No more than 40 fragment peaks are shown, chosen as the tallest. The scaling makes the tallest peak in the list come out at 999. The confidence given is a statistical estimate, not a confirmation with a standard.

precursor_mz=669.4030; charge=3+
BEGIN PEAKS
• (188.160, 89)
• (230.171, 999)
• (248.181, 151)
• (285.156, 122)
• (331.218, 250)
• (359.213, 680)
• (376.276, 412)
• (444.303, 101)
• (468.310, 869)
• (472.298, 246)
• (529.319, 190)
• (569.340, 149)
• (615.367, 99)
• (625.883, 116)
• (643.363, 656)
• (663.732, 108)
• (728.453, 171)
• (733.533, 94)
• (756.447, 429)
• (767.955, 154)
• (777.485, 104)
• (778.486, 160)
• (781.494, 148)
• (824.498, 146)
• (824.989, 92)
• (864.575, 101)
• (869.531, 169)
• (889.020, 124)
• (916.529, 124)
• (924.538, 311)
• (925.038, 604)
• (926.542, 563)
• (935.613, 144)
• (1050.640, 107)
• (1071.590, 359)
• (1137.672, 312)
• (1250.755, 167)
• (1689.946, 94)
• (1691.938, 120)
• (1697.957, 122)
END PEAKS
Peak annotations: 376.276 = y1; 733.533 = y2; 864.575 = y3; 935.613 = y4; 468.310 = y4^2; 1050.640 = y5; 1137.672 = y6; 569.340 = y6^2; 1250.755 = y7; 625.883 = y7^2; 767.955 = y10^2; 824.498 = y11^2; 359.213 = b1; 472.298 = b2; 529.319 = b3; 643.363 = b4; 756.447 = b5; 869.531 = b6; 1071.590 = b8; 331.218 = a1; 444.303 = a2; 615.367 = a4; 728.453 = a5; 663.732 = prec-NH3^3; 285.156 = internal IGN; 230.171 = cleaved tag
Candidate: (tmt)-EIGNIISDAMK(tmt)K(tmt) - very strong
Modifications: a TMT 6/10/11-plex tag on the N-terminus, a TMT 6/10/11-plex tag on K11 and a TMT 6/10/11-plex tag on K12 | Chemical formula: C80[13C]12H159N18[15N]3O25S | Monoisotopic mass: 2005.1850 Da | Precursor error: +1.1 ppm | Backbone bonds with an ion: 11 of 11 | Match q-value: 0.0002 | Measured neutral mass: 2005.187 Da

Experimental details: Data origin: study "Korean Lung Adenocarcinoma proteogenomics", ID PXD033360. Sampled organism(s): Homo sapiens. Recorded for this sample: material: lung tissue; clinical group: never-smoker lung adenocarcinoma without EGFR or ALK alteration; extract: tryptic peptides, high-pH reversed-phase fraction, global proteome; fraction: 17. Enzyme used for proteolysis: trypsin. Mass spectrometer Q Exactive, fragmentation HCD.